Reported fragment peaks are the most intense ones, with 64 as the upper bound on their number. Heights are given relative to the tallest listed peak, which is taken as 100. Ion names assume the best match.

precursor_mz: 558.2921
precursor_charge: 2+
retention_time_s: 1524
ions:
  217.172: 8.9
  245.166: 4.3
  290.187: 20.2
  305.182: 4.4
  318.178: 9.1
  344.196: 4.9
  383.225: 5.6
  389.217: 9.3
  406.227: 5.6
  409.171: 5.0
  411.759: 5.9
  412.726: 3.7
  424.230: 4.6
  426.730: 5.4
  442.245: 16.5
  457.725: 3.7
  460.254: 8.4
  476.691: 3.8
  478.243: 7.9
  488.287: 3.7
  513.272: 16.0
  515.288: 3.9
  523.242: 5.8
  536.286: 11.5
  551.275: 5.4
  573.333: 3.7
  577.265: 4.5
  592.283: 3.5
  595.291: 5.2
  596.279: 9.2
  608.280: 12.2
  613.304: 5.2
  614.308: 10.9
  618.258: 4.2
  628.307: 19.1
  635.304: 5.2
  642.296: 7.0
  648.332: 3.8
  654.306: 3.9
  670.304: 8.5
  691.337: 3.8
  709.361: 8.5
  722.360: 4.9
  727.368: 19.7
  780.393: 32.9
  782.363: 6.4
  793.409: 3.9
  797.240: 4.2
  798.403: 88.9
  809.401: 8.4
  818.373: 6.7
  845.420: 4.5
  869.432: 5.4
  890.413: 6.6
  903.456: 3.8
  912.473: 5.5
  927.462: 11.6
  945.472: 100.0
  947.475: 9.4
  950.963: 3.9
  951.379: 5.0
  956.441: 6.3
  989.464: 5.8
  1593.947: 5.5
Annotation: y_3 +TGK (305.182), y_4 +H (442.245), y_5 +A (513.272), y_6 +D (628.307), y_7 +V (727.368), y_8 +A (798.403), y_9 +F (945.472), b_2 +[Carbamidomethyl]-IF (318.178), b_3 +A (389.217), b_4 +V (488.287), b_8 (912.473), y_4-H2O (424.230), y_7-H2O (709.361), y_8-H2O (780.393), y_9-H2O (927.462), b_7-H2O (793.409), a_2 (290.187)
Likeliest peptide: [Carbamidomethyl]-IFAVDAHTGK
Certainty: fairly high, 85%
Mods: carbamidomethylation on the N-terminus; Chemical formula: C50H78N14O15; Theoretical neutral mass: 1114.5771 Da; Bond coverage: 8 of 9; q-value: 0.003; Neutral mass: 1114.570 Da

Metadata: Enzymatic digestion was performed using trypsin. Spectra were acquired on timsTOF Pro.